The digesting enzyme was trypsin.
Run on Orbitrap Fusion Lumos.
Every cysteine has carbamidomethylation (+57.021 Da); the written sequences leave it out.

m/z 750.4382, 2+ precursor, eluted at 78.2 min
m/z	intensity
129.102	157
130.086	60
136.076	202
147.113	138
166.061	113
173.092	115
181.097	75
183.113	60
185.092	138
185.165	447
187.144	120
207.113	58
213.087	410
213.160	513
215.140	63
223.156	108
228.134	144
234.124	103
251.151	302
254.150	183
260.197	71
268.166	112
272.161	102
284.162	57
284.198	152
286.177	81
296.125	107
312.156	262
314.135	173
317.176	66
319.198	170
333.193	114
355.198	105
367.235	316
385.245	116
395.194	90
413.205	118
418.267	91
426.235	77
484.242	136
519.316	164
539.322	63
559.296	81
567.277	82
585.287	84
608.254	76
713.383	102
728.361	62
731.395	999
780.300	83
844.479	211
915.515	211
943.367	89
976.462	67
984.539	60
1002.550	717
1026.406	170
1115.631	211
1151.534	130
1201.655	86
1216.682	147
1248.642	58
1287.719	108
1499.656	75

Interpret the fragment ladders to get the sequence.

The 2+ precursor ion, m/z 750.4382, has neutral mass 1498.862 Da.

y series from the C-terminal end, starting value H2O + H+ (19.018):
y1 147.113: +128.095 = K
y3 319.198: +172.085 = a gap consistent with A + T
y4 418.267: +99.069 = V
y5 519.316: +101.049 = T
y7 731.395: +212.079 = a gap consistent with D + P
y8 844.479: +113.084 = L/I
y9 915.515: +71.036 = A
y10 1002.550: +87.035 = S
y11 1115.631: +113.081 = L/I
y12 1216.682: +101.051 = T
y13 1287.719: +71.037 = A
From the last y ion up to MH+: 212.15 = a gap consistent with L/I + V

Reading from the N-terminal end, the b series starts at a proton (1.007):
b2 213.160: +212.153 = a gap consistent with L/I + V
b3 284.198: +71.038 = A
b4 385.245: +101.047 = T

Putting the steps together: [212.153]ATLSAL[212.079]TV[172.085]K. This is not a full sequence. L stands for leucine or isoleucine, which have the same mass.

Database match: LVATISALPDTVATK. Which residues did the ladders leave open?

LV weighs 212.152, for the gap of 212.153.
PD weighs 212.080, for the gap of 212.079.
AT weighs 172.085, for the gap of 172.085.
Calculated mass 1498.861 Da; observed 1498.862 Da.

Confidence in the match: very strong, 99%
Assigned peaks: 147.113 [y(1)], 319.198 [y(3)], 418.267 [y(4)], 519.316 [y(5)], 731.395 [y(7)], 844.479 [y(8)], 915.515 [y(9)], 1002.550 [y(10)], 1115.631 [y(11)], 1216.682 [y(12)], 1287.719 [y(13)], 213.160 [b(2)], 284.198 [b(3)], 385.245 [b(4)], 129.102 [y(1)-H2O], 130.086 [y(1)-NH3], 713.383 [y(7)-H2O], 984.539 [y(10)-H2O], 367.235 [b(4)-H2O], 185.165 [a(2)], 173.092 [int(AT)], 185.092 [int(PD-CO)], 187.144 [int(TI-CO)], 213.087 [int(PD)], 215.140 [int(TI)], 254.150 [int(VAT-H2O)], 268.166 [int(ATI-H2O)], 272.161 [int(VAT)], 286.177 [int(ATI)], 296.125 [int(PDT-H2O)], 314.135 [int(PDT)], 413.205 [int(PDTV)], 484.242 [int(PDTVA)], 585.287 [int(PDTVAT)]